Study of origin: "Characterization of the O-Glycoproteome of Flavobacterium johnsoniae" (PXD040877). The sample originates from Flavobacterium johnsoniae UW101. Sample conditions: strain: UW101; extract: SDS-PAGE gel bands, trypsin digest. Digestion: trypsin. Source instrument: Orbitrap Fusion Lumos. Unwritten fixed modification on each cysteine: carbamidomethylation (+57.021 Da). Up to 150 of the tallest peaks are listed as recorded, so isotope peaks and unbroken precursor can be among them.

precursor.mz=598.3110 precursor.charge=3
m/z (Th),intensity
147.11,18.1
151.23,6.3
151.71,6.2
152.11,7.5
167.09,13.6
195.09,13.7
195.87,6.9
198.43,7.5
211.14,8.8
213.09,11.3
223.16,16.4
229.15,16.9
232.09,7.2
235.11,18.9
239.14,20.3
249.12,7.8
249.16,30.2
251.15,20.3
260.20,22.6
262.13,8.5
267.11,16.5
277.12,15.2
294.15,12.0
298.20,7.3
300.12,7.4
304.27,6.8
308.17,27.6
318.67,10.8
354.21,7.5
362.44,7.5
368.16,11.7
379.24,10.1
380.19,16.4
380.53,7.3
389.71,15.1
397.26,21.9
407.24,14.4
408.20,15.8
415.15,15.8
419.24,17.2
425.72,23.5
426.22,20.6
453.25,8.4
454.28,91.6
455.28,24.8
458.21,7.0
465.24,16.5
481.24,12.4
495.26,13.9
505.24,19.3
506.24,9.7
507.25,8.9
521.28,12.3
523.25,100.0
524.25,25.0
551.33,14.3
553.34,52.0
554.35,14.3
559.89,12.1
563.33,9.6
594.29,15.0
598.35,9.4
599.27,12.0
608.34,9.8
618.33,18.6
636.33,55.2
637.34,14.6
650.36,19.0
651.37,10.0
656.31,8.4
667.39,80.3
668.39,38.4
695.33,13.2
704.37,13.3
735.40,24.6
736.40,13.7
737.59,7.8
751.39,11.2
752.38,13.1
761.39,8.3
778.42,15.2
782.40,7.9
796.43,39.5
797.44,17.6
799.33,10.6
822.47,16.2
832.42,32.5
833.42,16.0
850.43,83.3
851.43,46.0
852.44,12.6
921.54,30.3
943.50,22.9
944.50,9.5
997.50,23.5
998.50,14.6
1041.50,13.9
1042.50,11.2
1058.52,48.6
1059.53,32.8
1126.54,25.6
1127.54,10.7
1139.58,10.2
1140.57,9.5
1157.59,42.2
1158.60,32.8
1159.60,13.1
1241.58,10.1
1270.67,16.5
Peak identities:
147.11 y_1
260.20 y_2
397.26 y_3
454.28 y_4
553.34 y_5
667.39 y_6
796.43 y_7
943.50 y_8
1058.52 y_9
1157.59 y_10
1270.67 y_11
704.37 y_12^2
523.25 b_4
262.13 b_4^2
636.33 b_5
318.67 b_5^2
735.40 b_6
850.43 b_7
425.72 b_7^2
997.50 b_8
1126.54 b_9
379.24 y_3-H2O
650.36 y_6-NH3
778.42 y_7-H2O
389.71 y_7-H2O^2
1041.50 y_9-NH3
1139.58 y_10-H2O
239.14 b_2-H2O
505.24 b_4-H2O
618.33 b_5-H2O
832.42 b_7-H2O
229.15 a_2
495.26 a_4
608.34 a_5
167.09 int(GH-CO)
195.09 int(GH)
223.16 int(HI-CO)
249.12 int(FE-CO)
251.15 int(HI)
267.11 int(EH)
277.12 int(FE)
294.15 int(VGH)
308.17 int(GHL)
368.16 int(TEH)
380.19 int(EHI)
407.24 int(VGHL)
408.20 int(NVGH)
465.24 int(HIVD)
481.24 int(TEHI)
426.22 b_7^2 13C
455.28 y_4 13C
506.24 b_4-H2O 13C
524.25 b_4 13C
554.35 y_5 13C
637.34 b_5 13C
651.37 y_6-NH3 13C
668.39 y_6 13C
736.40 b_6 13C
797.44 y_7 13C
833.42 b_7-H2O 13C
851.43 b_7 13C
852.44 b_7 13C2
944.50 y_8 13C
998.50 b_8 13C
1042.50 y_9-NH3 13C
1059.53 y_9 13C
1127.54 b_9 13C
1158.60 y_10 13C
1159.60 y_10 13C2
Candidates, best first:
1. [Acetyl]-LTEHIVDFENVGHLK, 0.85
2. something else, 0.15
Mods: acetylation on the N-terminus; Chemical formula: C81H125N21O25; Error: -2.4 ppm; Cleavages seen: 12 of 14; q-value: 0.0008; Protein match: NAD(P)-binding domain-containing protein (Fjoh_3938, A5FCX2); Observed mass: 1791.911 Da; Stretches of unproven order: L1-E3